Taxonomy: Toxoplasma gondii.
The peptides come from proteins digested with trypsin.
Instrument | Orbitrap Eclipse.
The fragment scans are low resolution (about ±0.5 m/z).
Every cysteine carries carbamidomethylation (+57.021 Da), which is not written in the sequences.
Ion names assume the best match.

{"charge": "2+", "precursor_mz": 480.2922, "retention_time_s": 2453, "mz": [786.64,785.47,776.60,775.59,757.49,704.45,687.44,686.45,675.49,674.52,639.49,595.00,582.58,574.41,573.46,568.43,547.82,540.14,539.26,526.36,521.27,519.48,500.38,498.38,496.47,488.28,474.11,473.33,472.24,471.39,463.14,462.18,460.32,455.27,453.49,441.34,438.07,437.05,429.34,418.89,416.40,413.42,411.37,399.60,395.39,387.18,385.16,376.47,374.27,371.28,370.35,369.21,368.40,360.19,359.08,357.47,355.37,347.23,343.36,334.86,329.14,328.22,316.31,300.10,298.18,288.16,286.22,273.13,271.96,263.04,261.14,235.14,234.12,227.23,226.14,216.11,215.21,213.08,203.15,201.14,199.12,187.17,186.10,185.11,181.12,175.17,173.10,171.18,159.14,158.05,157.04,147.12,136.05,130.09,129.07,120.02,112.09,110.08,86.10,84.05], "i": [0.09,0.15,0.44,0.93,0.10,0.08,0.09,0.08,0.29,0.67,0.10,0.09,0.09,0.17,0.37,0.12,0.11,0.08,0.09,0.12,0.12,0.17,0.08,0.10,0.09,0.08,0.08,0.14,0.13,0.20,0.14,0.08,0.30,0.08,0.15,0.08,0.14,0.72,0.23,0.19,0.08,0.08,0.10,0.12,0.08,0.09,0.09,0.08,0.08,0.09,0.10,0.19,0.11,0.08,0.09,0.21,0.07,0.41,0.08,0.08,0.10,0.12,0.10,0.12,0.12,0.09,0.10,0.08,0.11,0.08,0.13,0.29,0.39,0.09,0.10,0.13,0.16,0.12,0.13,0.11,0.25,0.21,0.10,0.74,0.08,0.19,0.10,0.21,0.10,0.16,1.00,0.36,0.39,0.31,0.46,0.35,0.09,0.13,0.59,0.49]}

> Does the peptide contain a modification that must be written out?
Negative.

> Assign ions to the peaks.
147.12 is y1 +K; 234.12 is y2 +S; 347.23 is y3 +L; 460.32 is y4 +L; 573.46 is y5 +L; 674.52 is y6 +T; 775.59 is y7 +T; 437.05 is y8++ +P; 185.11 is b2 +SP; 286.22 is b3 +T; 387.18 is b4 +T; 500.38 is b5 +L; 129.07 is y1-H2O; 757.49 is y7-H2O; 369.21 is b4-H2O; 157.04 is a2; 471.39 is precursor-H2O++; 86.10 is immonium L/I; 574.41 is y5 13C; 675.49 is y6 13C; 776.60 is y7 13C

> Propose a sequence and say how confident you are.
{"SPTTLLLSK": 0.99}

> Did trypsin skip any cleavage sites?
None present.